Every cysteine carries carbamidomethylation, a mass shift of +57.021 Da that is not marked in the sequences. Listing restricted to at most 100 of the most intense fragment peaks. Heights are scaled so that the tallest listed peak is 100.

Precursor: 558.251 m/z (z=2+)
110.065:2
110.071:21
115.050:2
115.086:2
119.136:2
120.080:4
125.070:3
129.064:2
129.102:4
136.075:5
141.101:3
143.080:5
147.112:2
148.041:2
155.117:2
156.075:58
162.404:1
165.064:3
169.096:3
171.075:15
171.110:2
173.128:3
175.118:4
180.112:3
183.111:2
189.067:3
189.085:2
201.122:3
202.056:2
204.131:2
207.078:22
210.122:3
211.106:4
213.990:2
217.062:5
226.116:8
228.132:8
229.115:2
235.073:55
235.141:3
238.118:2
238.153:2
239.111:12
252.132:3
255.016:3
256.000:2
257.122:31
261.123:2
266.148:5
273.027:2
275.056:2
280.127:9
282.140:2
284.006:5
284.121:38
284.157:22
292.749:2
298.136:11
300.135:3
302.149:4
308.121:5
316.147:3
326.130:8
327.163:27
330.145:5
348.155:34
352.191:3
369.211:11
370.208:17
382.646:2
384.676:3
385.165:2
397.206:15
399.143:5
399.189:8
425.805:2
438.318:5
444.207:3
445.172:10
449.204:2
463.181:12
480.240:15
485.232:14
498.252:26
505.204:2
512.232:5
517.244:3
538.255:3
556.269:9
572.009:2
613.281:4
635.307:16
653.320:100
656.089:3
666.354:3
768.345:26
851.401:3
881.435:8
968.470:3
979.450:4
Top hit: M[Oxidation]SLDPADLTH
ID confidence: 0.99
Modifications: oxidation on M1 | Intensity explained: 73% | Cleavages seen: 8 of 9 | Measured neutral mass: 1114.487 Da | Order not shown by the fragments: M1-S2
Matched peaks:
110.071: immonium H
141.101: int(PA-CO)
156.075: y1+
169.096: int(PA)
171.075: b2-CH4SO+
173.128: int(SL-CO)
183.111: int(SL-H2O)
201.122: int(SL)
207.078: a2+
217.062: b2-H2O+
229.115: int(LD)
235.073: b2+
239.111: y2-H2O+
257.122: y2+
284.121: int(DPA)
284.157: b3-CH4SO+
298.136: int(SLD-H2O)
316.147: int(SLD)
327.163: y6++
330.145: b3-H2O+
348.155: b3+
352.191: y3-H2O+
370.208: y3+
384.676: y7++
397.206: int(LDPA)
445.172: b4-H2O+
463.181: b4+
485.232: y4+
498.252: int(PADLT)
538.255: y5-H2O+
556.269: y5+
635.307: y6-H2O+
653.320: y6+
768.345: y7+
881.435: y8+

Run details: Material from Homo sapiens was analysed. Peptides were fragmented with HCD.